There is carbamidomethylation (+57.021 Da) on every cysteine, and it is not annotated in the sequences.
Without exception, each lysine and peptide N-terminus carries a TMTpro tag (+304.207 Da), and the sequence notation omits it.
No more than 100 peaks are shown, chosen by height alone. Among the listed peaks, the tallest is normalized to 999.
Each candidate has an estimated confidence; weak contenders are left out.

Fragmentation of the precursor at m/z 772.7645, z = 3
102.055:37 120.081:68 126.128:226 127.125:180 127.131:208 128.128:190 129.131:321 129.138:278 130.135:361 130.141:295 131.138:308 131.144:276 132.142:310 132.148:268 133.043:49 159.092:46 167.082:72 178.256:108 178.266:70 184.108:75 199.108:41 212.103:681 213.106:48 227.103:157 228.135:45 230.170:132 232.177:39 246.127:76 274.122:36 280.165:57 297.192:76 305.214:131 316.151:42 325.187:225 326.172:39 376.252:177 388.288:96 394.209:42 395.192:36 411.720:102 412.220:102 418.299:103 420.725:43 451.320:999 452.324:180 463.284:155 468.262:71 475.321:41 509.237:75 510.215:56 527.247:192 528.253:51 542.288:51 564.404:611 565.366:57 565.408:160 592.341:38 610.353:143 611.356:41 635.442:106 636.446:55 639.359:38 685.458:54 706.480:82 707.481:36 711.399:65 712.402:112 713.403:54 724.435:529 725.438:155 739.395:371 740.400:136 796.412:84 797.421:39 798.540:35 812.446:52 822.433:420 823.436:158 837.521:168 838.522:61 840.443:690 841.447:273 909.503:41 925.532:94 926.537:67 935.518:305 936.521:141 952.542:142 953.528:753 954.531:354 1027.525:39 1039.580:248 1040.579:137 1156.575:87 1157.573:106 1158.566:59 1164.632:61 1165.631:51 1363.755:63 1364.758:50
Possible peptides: {"ASFETLPNISDLCLK": 0.99}
PTMs: only the fixed ones
Elemental formula: C91[13C]14H172N20[15N]4O31S
Mass error: +1.1 ppm
Explained intensity: 84%
Protein: Mitochondrial fission regulator 1-like (Mtfr1l, Q9CWE0)
Position in protein: 37-51
Neutral mass: 2315.272 Da
Residues the ladder does not order: P7-N8
Marked peaks:
* 451.32 = y1
* 953.53 = b6
* 840.44 = b5
* 212.10 = int. PN
* 564.40 = y2
* 724.44 = y3
* 822.43 = b5-H2O
* 739.40 = b4
* 130.14 = tag reporter
* 954.53 = b6 iso1
* 129.13 = tag reporter
* 132.14 = tag reporter
* 131.14 = tag reporter
* 935.52 = b6-H2O
* 130.14 = tag reporter
* 129.14 = tag reporter
* 131.14 = tag reporter
* 841.45 = b5 iso1
* 132.15 = tag reporter
* 1039.58 = y6
* 126.13 = tag reporter
* 325.19 = int. LPN
* 127.13 = tag reporter
* 527.25 = int. PNISD
* 128.13 = tag reporter
* 127.13 = tag reporter
* 452.32 = y1 iso1
* 376.25 = b1
* 837.52 = y4
* 565.41 = y2 iso1
* 823.44 = b5-H2O iso1
* 463.28 = b2
* 725.44 = y3 iso1
* 610.35 = b3
* 952.54 = y5
* 936.52 = b6-H2O iso1
* 1040.58 = y6 iso1
* 740.40 = b4 iso1
* 305.21 = tag ion
* 412.22 = int. PNIS
* 925.53 = a6
* 246.13 = int. LC-CO
* 184.11 = int. PN-CO
* 468.26 = y5-NH3 2+
* 120.08 = F immonium
* 926.54 = a6 iso1
* 711.40 = a4
* 1363.76 = y9
* 838.52 = y4 iso1
* 1164.63 = b8
* 812.45 = a5
* 528.25 = int. PNISD iso1
* 1165.63 = b8 iso1
* 1364.76 = y9 iso1
* 133.04 = C(cam) immonium
* 213.11 = int. PN iso1
* 228.14 = int. NI
* 316.15 = int. ISD
* 611.36 = b3 iso1
* 592.34 = b3-H2O
* 102.06 = E immonium
* 274.12 = int. LC

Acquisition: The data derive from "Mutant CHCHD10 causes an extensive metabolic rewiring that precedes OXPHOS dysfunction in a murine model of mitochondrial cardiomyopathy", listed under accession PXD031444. Taxon: Mus musculus. Experimental condition: material: heart. The digest was prepared with trypsin. Spectra were acquired by HCD fragmentation; the instrument was Orbitrap Fusion Lumos.